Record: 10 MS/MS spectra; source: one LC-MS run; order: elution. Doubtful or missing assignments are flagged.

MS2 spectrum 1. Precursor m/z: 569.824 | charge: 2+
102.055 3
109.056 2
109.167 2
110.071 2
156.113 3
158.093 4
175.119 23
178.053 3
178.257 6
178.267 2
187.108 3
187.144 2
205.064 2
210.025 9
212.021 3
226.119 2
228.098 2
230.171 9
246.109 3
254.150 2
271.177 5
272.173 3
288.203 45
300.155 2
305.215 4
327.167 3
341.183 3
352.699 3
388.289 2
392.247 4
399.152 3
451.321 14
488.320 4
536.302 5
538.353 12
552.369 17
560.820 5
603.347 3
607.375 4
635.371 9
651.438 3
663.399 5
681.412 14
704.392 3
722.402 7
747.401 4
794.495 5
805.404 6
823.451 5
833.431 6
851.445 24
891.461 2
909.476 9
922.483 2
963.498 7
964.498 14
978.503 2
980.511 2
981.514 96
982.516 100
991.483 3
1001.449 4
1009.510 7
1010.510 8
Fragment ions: y1 175.119; y2 288.203; y5 603.347; y7 747.401; b1 392.247; b3 536.302; b4 635.371; b5 722.402; b6 851.445; y1-NH3 158.093; y2-NH3 271.177; b5-H2O 704.392; b6-H2O 833.431; a4 607.375; a6 823.451; prec-H2O 2+ 560.820; Imm-E 102.055; cleaved tag 305.215
Possible peptides:
1) (tmtpro)-SSGVSEIR: 99%

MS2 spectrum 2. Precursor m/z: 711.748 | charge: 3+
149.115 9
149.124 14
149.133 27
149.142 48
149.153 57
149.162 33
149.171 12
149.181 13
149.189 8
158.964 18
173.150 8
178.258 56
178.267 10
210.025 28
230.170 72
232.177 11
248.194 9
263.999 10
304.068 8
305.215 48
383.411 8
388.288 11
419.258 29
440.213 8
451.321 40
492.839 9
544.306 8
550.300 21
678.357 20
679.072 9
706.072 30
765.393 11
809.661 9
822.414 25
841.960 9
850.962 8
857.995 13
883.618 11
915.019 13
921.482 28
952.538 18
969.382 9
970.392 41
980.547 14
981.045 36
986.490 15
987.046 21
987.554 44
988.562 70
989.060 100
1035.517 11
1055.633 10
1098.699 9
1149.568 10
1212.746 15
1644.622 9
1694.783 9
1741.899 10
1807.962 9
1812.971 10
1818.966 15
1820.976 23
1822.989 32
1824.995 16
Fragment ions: y1 451.321; y2 883.618; y3 2+ 492.839; y4 1098.699; y5 1212.746; y10 2+ 857.995; b1 419.258; b2 550.300; b3 678.357; b4 765.393; b5 822.414; b6 921.482; b7 1035.517; b8 1149.568; b10 2+ 841.960; prec-NH3 3+ 706.072; cleaved tag 305.215
Possible peptides:
1) (tmtpro)-NMQSGVNNTK(tmtpro)K(tmtpro): 99%

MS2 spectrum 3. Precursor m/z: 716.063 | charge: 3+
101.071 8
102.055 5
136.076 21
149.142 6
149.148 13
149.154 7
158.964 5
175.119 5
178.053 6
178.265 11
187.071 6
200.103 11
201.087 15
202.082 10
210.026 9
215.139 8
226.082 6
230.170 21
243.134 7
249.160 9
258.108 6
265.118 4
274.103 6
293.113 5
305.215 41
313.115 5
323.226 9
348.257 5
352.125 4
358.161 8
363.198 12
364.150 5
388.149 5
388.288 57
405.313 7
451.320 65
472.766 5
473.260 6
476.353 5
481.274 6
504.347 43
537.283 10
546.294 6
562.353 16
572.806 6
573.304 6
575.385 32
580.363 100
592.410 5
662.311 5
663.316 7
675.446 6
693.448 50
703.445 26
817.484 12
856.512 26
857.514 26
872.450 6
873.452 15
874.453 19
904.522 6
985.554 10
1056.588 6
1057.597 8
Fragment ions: y1 451.320; y2 580.363; y3 693.448; y4 856.512; y5 985.554; y6 1056.588; b2 504.347; b3 575.385; b4 703.445; b5 817.484; b6 904.522; b7 2+ 481.274; y2-H2O 562.353; b7-NH3 2+ 472.766; b8-NH3 2+ 537.283; b9-NH3 2+ 572.806; a1 405.313; a2 476.353; a4 675.446; GE internal 187.071; AQ internal 200.103; EA internal 201.087; NS internal 202.082; IE-CO internal 215.139; IE internal 243.134; GEA internal 258.108; EY-CO internal 265.118; SGE internal 274.103; EY internal 293.113; AEY internal 364.150; NSGE internal 388.149; Imm-Q 101.071; Imm-E 102.055; Imm-Y 136.076; cleaved tag 305.215; b9-NH3 2+ isotope 573.304; y4 isotope 857.514
Possible peptides:
1) K(tmtpro)AAQNSGEAEYIEK(tmtpro): 99%

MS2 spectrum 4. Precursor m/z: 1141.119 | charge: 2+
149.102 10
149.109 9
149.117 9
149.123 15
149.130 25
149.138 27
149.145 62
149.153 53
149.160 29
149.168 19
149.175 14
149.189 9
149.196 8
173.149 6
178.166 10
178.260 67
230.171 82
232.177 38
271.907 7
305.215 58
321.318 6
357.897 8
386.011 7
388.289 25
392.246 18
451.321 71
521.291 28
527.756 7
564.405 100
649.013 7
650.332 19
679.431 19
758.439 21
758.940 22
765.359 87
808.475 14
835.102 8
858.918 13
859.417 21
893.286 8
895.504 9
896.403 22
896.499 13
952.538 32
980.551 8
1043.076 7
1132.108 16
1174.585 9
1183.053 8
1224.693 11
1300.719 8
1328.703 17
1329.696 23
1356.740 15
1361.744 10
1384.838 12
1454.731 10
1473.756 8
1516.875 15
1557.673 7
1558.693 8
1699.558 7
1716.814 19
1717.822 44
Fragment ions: y1 451.321; y2 564.405; y3 679.431; y4 808.475; y5 895.504; y7 1384.838; y8 2+ 758.439; b1 392.246; b2 521.291; b3 650.332; b4 765.359; b5 896.403; b6 1328.703; b10 1716.814; b10 2+ 858.918; prec-NH3 2+ 1132.108; cleaved tag 305.215; y8 2+ isotope 758.940; b10 2+ isotope 859.417; b6 isotope 1329.696; b10 isotope 1717.822
Possible peptides:
1) (tmtpro)-SEEDMK(tmtpro)GSEDLK(tmtpro) as its M+1 isotope: 99%

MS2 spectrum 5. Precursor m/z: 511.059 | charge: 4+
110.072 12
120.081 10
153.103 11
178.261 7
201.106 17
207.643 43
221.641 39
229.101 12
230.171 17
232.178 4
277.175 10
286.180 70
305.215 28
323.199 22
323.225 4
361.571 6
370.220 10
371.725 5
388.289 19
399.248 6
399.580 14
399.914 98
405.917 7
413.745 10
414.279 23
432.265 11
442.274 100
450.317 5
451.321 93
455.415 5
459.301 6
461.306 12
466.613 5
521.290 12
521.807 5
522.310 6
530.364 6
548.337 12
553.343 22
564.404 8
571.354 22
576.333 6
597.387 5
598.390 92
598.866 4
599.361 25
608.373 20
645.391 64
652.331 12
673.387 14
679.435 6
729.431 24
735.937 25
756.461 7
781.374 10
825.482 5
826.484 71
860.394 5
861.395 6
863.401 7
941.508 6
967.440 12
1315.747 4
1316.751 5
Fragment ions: nothing assigned
Possible peptides: no confident match

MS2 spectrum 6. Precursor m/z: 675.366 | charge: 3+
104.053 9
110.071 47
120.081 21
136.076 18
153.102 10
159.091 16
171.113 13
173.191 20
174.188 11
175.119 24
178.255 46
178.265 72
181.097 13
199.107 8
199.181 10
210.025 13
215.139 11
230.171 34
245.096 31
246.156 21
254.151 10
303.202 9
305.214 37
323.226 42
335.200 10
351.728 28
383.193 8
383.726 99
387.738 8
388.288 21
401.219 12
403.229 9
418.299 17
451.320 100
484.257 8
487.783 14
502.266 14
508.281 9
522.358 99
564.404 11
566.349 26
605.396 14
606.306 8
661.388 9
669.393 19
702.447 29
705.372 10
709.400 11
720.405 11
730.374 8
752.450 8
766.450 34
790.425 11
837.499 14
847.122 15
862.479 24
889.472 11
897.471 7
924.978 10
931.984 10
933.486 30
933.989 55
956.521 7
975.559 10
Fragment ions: y1 451.320; y2 522.358; y3 669.393; y3 2+ 335.200; y4 766.450; y4 2+ 383.726; b2 199.107; b5 502.266; b10 956.521; y3-CH4SO 605.396; y3-CH4SO 2+ 303.202; y4-CH4SO 702.447; y4-CH4SO 2+ 351.728; b2-H2O 181.097; b5-H2O 484.257; a2 171.113; PVG internal 254.151; PVGF internal 401.219; Imm-M 104.053; Imm-F 120.081; cleaved tag 305.214
Possible peptides:
1) TPVGFIGLGNMGNPM(ox)AK(tmtpro): 90%

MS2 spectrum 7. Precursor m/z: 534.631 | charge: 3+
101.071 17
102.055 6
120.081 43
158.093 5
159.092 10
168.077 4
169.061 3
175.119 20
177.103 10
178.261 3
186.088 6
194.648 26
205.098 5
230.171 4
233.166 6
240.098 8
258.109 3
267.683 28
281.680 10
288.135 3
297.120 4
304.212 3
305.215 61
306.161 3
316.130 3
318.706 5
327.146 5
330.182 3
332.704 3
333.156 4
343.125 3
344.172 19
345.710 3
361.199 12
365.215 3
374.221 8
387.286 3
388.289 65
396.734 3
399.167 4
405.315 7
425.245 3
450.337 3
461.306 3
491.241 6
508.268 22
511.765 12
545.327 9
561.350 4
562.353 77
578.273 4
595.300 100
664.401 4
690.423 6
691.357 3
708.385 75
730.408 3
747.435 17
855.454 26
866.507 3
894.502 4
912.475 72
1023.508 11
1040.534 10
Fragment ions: nothing assigned
Possible peptides: no confident match

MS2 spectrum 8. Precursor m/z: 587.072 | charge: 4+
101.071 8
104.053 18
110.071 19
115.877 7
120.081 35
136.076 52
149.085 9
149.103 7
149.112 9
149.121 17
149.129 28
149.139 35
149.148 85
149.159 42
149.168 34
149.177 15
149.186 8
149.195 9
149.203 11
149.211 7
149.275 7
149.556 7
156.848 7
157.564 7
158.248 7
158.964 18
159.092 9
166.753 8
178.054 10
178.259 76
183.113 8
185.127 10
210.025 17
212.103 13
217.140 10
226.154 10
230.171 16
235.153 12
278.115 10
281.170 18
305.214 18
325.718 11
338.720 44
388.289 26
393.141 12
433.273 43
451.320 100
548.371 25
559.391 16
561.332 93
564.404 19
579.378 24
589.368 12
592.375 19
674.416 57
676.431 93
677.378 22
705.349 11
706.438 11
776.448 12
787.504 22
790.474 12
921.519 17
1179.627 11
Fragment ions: y1 451.320; y2 579.378; y3 676.431; y3 2+ 338.720; y4 790.474; y5 921.519; b1 433.273; b2 561.332; b3 674.416; b4 787.504; b8 1179.627; NP internal 212.103; GGY internal 278.115; GGYD internal 393.141; Imm-Q 101.071; Imm-M 104.053; Imm-Y 136.076; cleaved tag 305.214
Possible peptides:
1) (tmtpro)-QQLLGGYDMLMNPQK(tmtpro) as its M+1 isotope: 99%

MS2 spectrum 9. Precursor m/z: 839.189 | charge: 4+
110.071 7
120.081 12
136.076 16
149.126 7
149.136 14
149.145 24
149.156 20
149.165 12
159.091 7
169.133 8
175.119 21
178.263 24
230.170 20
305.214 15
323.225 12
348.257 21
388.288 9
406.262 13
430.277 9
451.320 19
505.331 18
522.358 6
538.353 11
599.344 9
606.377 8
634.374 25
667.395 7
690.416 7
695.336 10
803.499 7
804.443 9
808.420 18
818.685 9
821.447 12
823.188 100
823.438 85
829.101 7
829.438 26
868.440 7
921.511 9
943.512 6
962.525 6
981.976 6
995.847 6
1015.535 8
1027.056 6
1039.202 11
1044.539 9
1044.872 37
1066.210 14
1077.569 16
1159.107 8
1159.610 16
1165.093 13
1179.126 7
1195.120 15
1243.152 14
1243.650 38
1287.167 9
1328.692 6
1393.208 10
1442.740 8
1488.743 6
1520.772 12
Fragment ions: y1 175.119; y4 430.277; y13 2+ 962.525; y14 2+ 1027.056; y15 2+ 1077.569; y16 2+ 1159.107; y18 2+ 1243.152; y18 3+ 829.101; b1 406.262; b2 505.331; b3 634.374; b5 868.440; b5-CH4SO 804.443; a3 606.377; Imm-F 120.081; Imm-Y 136.076; cleaved tag 305.214; y18 3+ isotope 829.438; y16 2+ isotope 1159.610; y18 2+ isotope 1243.650
Possible peptides:
1) (tmtpro)-TVEM(ox)SPAYTEEELK(tmtpro)RFEEELAAR as its M+1 isotope: 99%

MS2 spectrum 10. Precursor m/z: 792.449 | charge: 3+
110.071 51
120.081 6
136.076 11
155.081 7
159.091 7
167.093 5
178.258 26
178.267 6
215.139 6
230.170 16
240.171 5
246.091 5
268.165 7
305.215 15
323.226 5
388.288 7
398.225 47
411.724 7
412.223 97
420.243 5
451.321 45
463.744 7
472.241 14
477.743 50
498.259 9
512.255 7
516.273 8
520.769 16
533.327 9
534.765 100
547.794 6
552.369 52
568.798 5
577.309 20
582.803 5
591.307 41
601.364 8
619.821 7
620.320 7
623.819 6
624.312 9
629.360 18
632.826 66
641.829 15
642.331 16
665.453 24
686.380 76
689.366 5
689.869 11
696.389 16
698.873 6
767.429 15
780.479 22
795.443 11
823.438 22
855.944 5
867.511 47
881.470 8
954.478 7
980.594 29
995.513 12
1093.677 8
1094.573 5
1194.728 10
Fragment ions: y1 451.321; y2 552.369; y3 665.453; y4 780.479; y5 867.511; y6 980.594; y7 1093.677; y8 1194.728; b3 516.273; b4 629.360; b5 686.380; b6 823.438; b6 2+ 412.223; b7 954.478; b7 2+ 477.743; b8 2+ 534.765; b9 2+ 591.307; b10 2+ 641.829; b14 2+ 855.944; b3-H2O 498.259; b10-H2O 2+ 632.826; b11-H2O 2+ 689.366; a4 601.364; a6 795.443; IT internal 215.139; MN internal 246.091; Imm-H 110.071; cleaved tag 305.215; b10 2+ isotope 642.331
Possible peptides:
1) (tmtpro)-N(-nh3)GGLGHMNITLLSDITK(tmtpro): 70%

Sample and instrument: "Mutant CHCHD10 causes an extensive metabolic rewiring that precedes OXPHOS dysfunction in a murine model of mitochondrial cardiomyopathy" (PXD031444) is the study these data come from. The biological material was derived from Mus musculus. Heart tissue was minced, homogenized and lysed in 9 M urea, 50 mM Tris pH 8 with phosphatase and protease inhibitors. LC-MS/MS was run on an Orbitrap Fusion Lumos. Conditions of this sample: material: heart. Digestion protease: trypsin. Setup: Orbitrap Fusion Lumos, HCD.